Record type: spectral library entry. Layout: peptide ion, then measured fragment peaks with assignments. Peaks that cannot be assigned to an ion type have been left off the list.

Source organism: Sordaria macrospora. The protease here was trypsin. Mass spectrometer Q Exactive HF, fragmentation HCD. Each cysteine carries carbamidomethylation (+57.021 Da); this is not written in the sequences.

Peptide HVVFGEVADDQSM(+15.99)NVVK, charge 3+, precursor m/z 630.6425
m/z=130.087, intensity=218, ion=y(1)-NH3
m/z=147.113, intensity=264, ion=y(1)
m/z=209.140, intensity=370, ion=a(2)
m/z=237.135, intensity=524, ion=b(2)
m/z=246.182, intensity=208, ion=y(2)
m/z=318.192, intensity=205, ion=b(3)-H2O
m/z=336.203, intensity=309, ion=b(3)
m/z=483.267, intensity=94, ion=b(4)
m/z=540.295, intensity=103, ion=b(5)
m/z=669.338, intensity=999, ion=b(6)
m/z=693.359, intensity=248, ion=y(6)
m/z=768.411, intensity=316, ion=b(7)
m/z=1051.467, intensity=95, ion=y(9)
Confidence: 0.99

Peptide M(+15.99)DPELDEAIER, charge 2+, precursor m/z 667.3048
m/z=175.119, intensity=335, ion=y(1)
m/z=199.072, intensity=287, ion=b(2)-CH4SO
m/z=199.109, intensity=275, ion=int. PE-CO
m/z=227.103, intensity=463, ion=int. PE
m/z=235.076, intensity=71, ion=a(2)
m/z=263.070, intensity=478, ion=b(2)
m/z=296.127, intensity=54, ion=b(3)-CH4SO
m/z=304.163, intensity=80, ion=y(2)
m/z=340.189, intensity=60, ion=int. PEL
m/z=455.213, intensity=74, ion=int. DPEL
m/z=488.283, intensity=200, ion=y(4)
m/z=536.266, intensity=86, ion=y(9)^2+
m/z=617.328, intensity=416, ion=y(5)
m/z=732.350, intensity=378, ion=y(6)
m/z=845.439, intensity=656, ion=y(7)
m/z=956.472, intensity=75, ion=y(8)-H2O
m/z=974.485, intensity=344, ion=y(8)
m/z=1071.533, intensity=999, ion=y(9)
m/z=1186.555, intensity=68, ion=y(10)
Confidence: 0.99

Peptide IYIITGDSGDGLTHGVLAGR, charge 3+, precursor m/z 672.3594
m/z=175.119, intensity=192, ion=y(1)
m/z=199.181, intensity=115, ion=int. II-CO
m/z=215.139, intensity=68, ion=int. IT
m/z=227.175, intensity=80, ion=int. II
m/z=232.140, intensity=61, ion=y(2)
m/z=249.160, intensity=932, ion=a(2)
m/z=260.088, intensity=54, ion=int. GDS
m/z=274.104, intensity=77, ion=int. TGD
m/z=277.155, intensity=999, ion=b(2)
m/z=303.175, intensity=109, ion=y(3)
m/z=390.238, intensity=193, ion=b(3)
m/z=416.261, intensity=239, ion=y(4)
m/z=490.788, intensity=68, ion=y(10)^2+
m/z=572.353, intensity=475, ion=y(6)
m/z=611.331, intensity=58, ion=y(13)-H2O^2+
m/z=620.324, intensity=205, ion=y(13)^2+
m/z=706.352, intensity=195, ion=y(15)^2+
m/z=709.413, intensity=440, ion=y(7)
m/z=756.874, intensity=456, ion=y(16)^2+
m/z=810.461, intensity=450, ion=y(8)
m/z=813.412, intensity=192, ion=y(17)^2+
m/z=980.561, intensity=217, ion=y(10)
m/z=1095.572, intensity=67, ion=y(11)
m/z=1152.599, intensity=67, ion=y(12)
m/z=1239.630, intensity=192, ion=y(13)
Confidence: 0.99